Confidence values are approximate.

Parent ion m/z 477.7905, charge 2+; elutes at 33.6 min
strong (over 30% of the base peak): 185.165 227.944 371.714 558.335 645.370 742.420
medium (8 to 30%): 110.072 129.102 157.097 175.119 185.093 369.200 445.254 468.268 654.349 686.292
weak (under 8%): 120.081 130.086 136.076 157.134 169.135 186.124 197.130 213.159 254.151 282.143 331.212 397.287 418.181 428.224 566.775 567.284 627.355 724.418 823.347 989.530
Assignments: 175.12: y1 | 331.21: y3 | 445.25: y4 | 558.34: y5 | 645.37: y6 | 742.42: y7 | 371.71: y7++ | 213.16: b2 | 428.22: y4-NH3 | 627.36: y6-H2O | 185.17: a2 | 129.10: internal GV-CO | 157.10: internal GV | 169.14: internal VP-CO | 185.09: internal PS | 197.13: internal VP
Interpretation: LVPSINGVR
Confidence in the match: very strong, 99%
Close rivals: n/a
Explained intensity: 67%
Backbone bonds with an ion: 6 of 8
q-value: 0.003
Neutral mass: 953.566 Da

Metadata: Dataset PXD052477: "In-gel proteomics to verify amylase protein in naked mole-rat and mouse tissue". Species in the dataset: Mus musculus and Heterocephalus glaber. Sample conditions: extract: in-gel tryptic digest. Digestion enzyme: trypsin. Mass spectrometer: Orbitrap Exploris 480. Fragmentation method: HCD.